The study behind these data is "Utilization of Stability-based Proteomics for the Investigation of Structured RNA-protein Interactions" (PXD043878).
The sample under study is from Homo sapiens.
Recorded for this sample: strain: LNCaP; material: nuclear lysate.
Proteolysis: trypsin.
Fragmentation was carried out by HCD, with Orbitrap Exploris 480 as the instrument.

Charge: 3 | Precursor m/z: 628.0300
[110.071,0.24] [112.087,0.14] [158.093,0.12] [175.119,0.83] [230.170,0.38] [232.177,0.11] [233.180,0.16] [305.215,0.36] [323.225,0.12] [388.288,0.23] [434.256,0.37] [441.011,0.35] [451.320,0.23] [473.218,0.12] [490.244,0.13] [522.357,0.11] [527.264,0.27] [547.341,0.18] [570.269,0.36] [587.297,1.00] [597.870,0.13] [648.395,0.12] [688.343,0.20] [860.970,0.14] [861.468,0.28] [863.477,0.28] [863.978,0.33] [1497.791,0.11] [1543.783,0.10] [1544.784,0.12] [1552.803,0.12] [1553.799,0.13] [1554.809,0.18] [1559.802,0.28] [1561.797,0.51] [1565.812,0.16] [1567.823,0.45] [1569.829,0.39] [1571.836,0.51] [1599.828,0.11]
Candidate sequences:
* [TMTpro]-ELSQK[TMTpro]TPPSMR (prob. 0.99)
Formula: C69[13C]14H142N18[15N]4O24S
Calculated mass: 1881.0639 Da
Mass error: +2.3 ppm
Explained intensity: 39%
Bonds covered: 6 of 10
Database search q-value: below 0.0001
Annotation: 112.087 R-NH3 immonium | 158.093 y1-NH3 | 175.119 y1 | 305.215 cleaved tag | 434.256 b1 | 473.218 y4-NH3 | 490.244 y4 | 547.341 b2 | 570.269 y5-NH3 | 587.297 y5 | 597.870 b5^2 | 648.395 b6^2 | 688.343 y6